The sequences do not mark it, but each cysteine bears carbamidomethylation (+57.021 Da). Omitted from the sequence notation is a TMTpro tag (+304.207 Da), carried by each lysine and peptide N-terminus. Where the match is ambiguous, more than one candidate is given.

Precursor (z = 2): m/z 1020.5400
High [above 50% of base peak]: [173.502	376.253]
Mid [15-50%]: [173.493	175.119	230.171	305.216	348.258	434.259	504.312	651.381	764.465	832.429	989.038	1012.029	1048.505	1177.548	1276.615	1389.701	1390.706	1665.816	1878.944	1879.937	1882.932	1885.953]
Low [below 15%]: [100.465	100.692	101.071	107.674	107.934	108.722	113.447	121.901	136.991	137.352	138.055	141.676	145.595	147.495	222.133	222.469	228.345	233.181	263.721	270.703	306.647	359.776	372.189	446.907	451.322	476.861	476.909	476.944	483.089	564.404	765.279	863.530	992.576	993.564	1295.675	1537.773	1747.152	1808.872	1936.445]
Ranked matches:
#1 AQFLVESESQNTVQR [0.99]
Modified residues: only the fixed ones
Mass error: +2.3 ppm
Explained intensity: 43%
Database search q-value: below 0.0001
From protein: DNA excision repair protein ERCC-6-like (Ercc6l, Q8BHK9)
Position in protein: 707-721
Measured neutral mass: 2039.065 Da
Order taken from the database: S7-E8, Q10-N11, T12-Q14
Fragment ions: 101.071 is Imm-Q, 175.119 is y1, 305.216 is whole tag, 348.258 is a1, 376.253 is b1, 504.312 is b2, 651.381 is b3, 764.465 is b4, 832.429 is y7, 863.530 is b5, 992.576 is b6, 1012.029 is precursor-17^2, 1048.505 is y9, 1177.548 is y10, 1276.615 is y11, 1295.675 is b9, 1389.701 is y12, 1390.706 is y12+i, 1537.773 is b11

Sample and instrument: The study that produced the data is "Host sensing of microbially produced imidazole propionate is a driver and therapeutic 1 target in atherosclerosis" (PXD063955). The sample was obtained from Mus musculus. Cells lysed in 2% SDS/TCEP buffer with protease and phosphatase inhibitors, boiled, clarified; protein digested and analysed by LC-MS/MS on an Orbitrap Fusion, likely isobaric-labelled multiplexes with peptide fractions. The digestion used trypsin. Instrument used: Orbitrap Fusion. Fragmentation used: HCD.